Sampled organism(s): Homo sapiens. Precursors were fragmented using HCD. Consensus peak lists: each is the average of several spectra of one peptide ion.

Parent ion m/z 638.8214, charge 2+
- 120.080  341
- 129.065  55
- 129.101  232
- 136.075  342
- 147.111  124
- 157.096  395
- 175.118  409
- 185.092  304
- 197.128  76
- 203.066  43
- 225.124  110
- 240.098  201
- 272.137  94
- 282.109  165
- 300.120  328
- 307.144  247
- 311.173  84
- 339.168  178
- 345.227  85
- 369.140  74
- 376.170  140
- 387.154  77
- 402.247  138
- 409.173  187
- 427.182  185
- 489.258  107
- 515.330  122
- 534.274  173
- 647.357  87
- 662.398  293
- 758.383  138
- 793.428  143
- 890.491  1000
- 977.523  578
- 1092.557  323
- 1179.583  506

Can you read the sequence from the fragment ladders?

At charge 2+, a precursor m/z of 638.8214 gives a neutral mass of 1275.628 Da.

y ladder as read from the C-terminus, with water plus a proton (19.018) as the base:
y1 175.118: +156.100 = R
y3 402.247: +227.129 = perhaps A + R, or L/I + N, or Q + V (order unknown)
y4 515.330: +113.083 = L/I
y5 662.398: +147.068 = F
y6 793.428: +131.030 = M
y7 890.491: +97.063 = P
y8 977.523: +87.032 = S
y9 1092.557: +115.034 = D
y10 1179.583: +87.026 = S
What is left from the last y ion to MH+: 97.05 = P

b series read N-terminus first; origin at a proton (1.007):
b2 185.092: +184.085 = perhaps P + S (order unknown)
b3 300.120: +115.028 = D
b4 387.154: +87.034 = S

Together the steps give PSDSPMFL[gap 227.129]R, with each open stretch written as its mass. Any L could be I.

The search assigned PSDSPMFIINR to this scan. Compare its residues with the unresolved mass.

The gap of 227.129 is IN, calculated 227.127.
The whole peptide comes to 1275.628 Da, against 1275.628 measured.

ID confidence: high
Fragment matches:
890.491 y7
977.523 y8
1179.583 y10
175.118 y1
157.096 a2
120.080 Imm-F
300.120 b3
1092.557 y9
185.092 b2
662.398 y5
282.109 b3-H2O
793.428 y6
376.170 int. PMF
402.247 y3
515.330 y4
489.258 y8++
272.137 y2-NH3
387.154 b4
369.140 b4-H2O
203.066 int. SD